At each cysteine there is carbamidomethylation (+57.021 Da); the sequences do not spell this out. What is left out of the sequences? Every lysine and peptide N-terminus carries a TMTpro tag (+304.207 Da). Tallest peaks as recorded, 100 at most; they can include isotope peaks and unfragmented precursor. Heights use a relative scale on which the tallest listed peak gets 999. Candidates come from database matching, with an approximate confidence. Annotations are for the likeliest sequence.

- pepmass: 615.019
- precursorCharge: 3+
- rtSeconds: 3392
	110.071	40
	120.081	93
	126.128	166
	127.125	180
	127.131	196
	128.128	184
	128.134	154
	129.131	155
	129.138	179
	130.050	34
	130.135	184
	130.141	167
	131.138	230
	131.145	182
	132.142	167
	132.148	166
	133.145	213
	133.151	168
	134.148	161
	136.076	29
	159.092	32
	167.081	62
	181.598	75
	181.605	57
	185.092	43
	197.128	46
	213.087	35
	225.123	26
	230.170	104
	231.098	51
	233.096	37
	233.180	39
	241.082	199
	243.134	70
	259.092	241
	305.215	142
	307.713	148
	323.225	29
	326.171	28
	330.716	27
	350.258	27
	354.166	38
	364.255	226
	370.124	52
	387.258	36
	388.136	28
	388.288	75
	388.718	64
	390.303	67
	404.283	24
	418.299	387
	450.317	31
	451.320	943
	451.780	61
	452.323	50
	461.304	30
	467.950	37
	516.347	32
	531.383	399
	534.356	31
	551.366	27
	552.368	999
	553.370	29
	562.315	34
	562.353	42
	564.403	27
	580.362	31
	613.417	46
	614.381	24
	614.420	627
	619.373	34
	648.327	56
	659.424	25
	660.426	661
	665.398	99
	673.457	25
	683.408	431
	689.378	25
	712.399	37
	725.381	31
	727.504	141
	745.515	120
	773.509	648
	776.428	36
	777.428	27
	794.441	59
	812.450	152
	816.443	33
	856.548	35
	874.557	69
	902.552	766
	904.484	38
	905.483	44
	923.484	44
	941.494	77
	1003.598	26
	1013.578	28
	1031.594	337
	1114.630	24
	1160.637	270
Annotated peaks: y1+ +K 451.32, y2+ +T 552.37, y3+ +M 683.41, y4+ +E 812.45, y5+ +E 941.49, b1+ +L 418.30, b2+ +I 531.38, b3+ +T(+27.99) 660.43, b4+ +L 773.51, b5+ +E 902.55, b6+ +E 1031.59, b7+ +E 1160.64, y2-H2O+ 534.36, y3-H2O+ 665.40, y4-H2O+ 794.44, y5-H2O+ 923.48, y8-NH3++ 648.33, b6-H2O+ 1013.58, a1+ 390.30, a4+ 745.52, a5+ 874.56, a6+ 1003.60, int(IT(+27.99)-H2O) 225.12, int(EE-CO) 231.10, int(MT) 233.10, int(EE-H2O) 241.08, int(IT(+27.99)) 243.13, int(EE) 259.09, int(EEE-H2O) 370.12, int(EEE) 388.14, intact tag 305.22, reporter 126.13, reporter 127.13, reporter 127.13, reporter 128.13, reporter 128.13, reporter 129.13, reporter 129.14, reporter 130.14, reporter 130.14, reporter 131.14, reporter 131.15, reporter 132.14, reporter 132.15, reporter 133.15, reporter 133.15, reporter 134.15, y1+ M+1 452.32, y2+ M+1 553.37
Candidate: LIT(+27.99)LEEEMTK (very likely, 90%)
Share of listed intensity explained: 78%
Bonds covered: 9 of 9
Taxon: Mus musculus
Residues the ladder does not order: none

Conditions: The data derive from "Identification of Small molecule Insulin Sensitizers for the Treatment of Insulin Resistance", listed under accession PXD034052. Sample species: Mus musculus. Sample details: multiplex: pooled TMTpro-16plex channels of mixed experimental conditions. The digest was prepared with trypsin. The instrument in this experiment was Orbitrap Eclipse; ions were fragmented by HCD.